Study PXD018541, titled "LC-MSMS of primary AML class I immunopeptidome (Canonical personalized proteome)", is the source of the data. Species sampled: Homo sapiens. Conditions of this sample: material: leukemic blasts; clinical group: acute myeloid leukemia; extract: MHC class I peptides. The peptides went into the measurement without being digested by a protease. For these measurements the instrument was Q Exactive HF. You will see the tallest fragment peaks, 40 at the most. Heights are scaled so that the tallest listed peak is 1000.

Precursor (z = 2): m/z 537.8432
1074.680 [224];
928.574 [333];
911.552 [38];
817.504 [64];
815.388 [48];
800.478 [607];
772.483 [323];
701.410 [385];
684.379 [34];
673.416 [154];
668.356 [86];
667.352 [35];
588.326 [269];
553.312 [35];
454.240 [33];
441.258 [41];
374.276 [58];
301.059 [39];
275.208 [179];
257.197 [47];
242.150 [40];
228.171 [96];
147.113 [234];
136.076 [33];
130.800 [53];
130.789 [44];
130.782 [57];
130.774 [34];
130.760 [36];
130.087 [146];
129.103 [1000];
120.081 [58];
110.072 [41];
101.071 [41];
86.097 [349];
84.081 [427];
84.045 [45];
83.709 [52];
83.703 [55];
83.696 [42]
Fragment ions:
147.113,y1 +K
275.208,y2 +K
374.276,y3 +V
441.258,b4
588.326,b5 +F
701.410,b6 +I
800.478,b7 +V
928.574,b8 +K
129.103,y1-18
130.087,y1-17
257.197,y2-18
684.379,b6-17
911.552,b8-17
673.416,a6
772.483,a7
1074.680,prec
228.171,VK internal
84.081,Imm-K-17
86.097,Imm-L/I
120.081,Imm-F
First choice: RIGNFIVKK
ID confidence: 99%
Lower-ranked matches: -
Modified residues: none | Calculated monoisotopic mass: 1073.6709 Da | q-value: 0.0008 | Order not shown by the fragments: R1-N4